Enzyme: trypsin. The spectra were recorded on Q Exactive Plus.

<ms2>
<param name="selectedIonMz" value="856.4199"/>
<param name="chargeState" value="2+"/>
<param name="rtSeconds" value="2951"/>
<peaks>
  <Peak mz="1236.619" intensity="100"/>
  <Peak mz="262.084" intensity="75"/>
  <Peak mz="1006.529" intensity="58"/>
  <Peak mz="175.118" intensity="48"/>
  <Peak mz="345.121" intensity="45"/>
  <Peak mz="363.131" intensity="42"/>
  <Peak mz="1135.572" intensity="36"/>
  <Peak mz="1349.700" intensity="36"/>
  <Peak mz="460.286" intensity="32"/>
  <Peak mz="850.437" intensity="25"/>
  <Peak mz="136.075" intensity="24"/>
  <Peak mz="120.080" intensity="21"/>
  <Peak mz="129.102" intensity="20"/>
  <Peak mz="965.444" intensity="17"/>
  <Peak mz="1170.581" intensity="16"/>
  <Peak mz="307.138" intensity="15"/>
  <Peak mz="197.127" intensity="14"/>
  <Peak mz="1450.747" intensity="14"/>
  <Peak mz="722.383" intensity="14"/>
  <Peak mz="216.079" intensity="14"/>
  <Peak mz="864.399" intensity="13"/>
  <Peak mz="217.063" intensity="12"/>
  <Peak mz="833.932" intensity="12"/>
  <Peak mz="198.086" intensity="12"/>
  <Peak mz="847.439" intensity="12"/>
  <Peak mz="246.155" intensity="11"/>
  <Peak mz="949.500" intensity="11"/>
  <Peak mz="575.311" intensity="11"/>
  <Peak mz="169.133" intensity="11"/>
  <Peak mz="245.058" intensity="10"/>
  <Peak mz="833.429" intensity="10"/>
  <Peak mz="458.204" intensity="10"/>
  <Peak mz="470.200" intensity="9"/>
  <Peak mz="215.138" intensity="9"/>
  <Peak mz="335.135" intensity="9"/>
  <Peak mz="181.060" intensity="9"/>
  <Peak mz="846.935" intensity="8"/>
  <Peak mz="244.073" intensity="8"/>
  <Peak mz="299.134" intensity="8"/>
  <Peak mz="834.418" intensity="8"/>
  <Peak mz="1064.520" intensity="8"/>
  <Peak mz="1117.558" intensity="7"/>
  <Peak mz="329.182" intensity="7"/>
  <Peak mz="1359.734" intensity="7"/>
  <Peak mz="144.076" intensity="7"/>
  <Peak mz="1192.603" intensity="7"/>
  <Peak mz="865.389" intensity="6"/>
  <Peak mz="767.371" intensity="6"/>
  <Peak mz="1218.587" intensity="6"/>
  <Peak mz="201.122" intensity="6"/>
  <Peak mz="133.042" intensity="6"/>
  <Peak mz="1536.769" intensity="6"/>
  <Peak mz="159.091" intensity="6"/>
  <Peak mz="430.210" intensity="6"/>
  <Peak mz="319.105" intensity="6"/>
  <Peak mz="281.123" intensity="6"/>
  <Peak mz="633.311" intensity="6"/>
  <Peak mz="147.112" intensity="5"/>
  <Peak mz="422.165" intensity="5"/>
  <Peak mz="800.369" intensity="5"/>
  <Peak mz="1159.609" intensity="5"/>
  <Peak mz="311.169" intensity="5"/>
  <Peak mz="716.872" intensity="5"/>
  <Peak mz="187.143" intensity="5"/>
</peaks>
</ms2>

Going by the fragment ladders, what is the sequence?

With a charge of 2+, the precursor at m/z 856.4199 amounts to 1710.825 Da as a neutral molecule.

y series, C-terminal end first, starting from the mass of water plus a proton (19.018):
y1 175.118: +156.100 = R
y2 246.155: +71.037 = A
y4 460.286: +214.131 = maybe L/I + T; order not shown
y5 575.311: +115.025 = D
y6 722.383: +147.072 = F
y7 850.437: +128.054 = Q
y8 949.500: +99.063 = V
y9 1006.529: +57.029 = G
y10 1135.572: +129.043 = E
y11 1236.619: +101.047 = T
y12 1349.700: +113.081 = L/I
y13 1450.747: +101.047 = T
Gap from the last y ion to MH+: 261.09 = maybe C(+57.02) + T, or M(+15.99) + N; order not shown

In the b series, reading runs from the N-terminus and begins at a proton (1.007):
b2 262.084: +261.077 = maybe C(+57.02) + T, or M(+15.99) + N; order not shown
b3 363.131: +101.047 = T

That gives [261.077 Da]TLTEGVQFD[214.131 Da]AR; these steps do not settle the rest. Each L may be isoleucine.

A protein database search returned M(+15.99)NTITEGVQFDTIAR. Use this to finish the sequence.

261.077: M(+15.99)N, 261.078 by calculation
214.131: TI, 214.132 by calculation
Total: 1710.825 Da calculated, 1710.825 Da from the precursor.

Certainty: 99%
Fragment assignments:
| m/z | ion |
|---|---|
| 120.080 | F immonium |
| 175.118 | y1 |
| 187.143 | int(TI-CO) |
| 197.127 | int(TI-H2O) |
| 198.086 | b2-CH4SO |
| 215.138 | int(TI) |
| 244.073 | b2-H2O |
| 245.058 | b2-NH3 |
| 246.155 | y2 |
| 262.084 | b2 |
| 299.134 | b3-CH4SO |
| 311.169 | int(NTI-H2O) |
| 329.182 | int(NTI) |
| 335.135 | a3 |
| 345.121 | b3-H2O |
| 363.131 | b3 |
| 458.204 | b4-H2O |
| 460.286 | y4 |
| 575.311 | y5 |
| 716.872 | y13-H2O^2 |
| 722.383 | y6 |
| 850.437 | y7 |
| 949.500 | y8 |
| 1006.529 | y9 |
| 1117.558 | y10-H2O |
| 1135.572 | y10 |
| 1236.619 | y11 |
| 1349.700 | y12 |
| 1450.747 | y13 |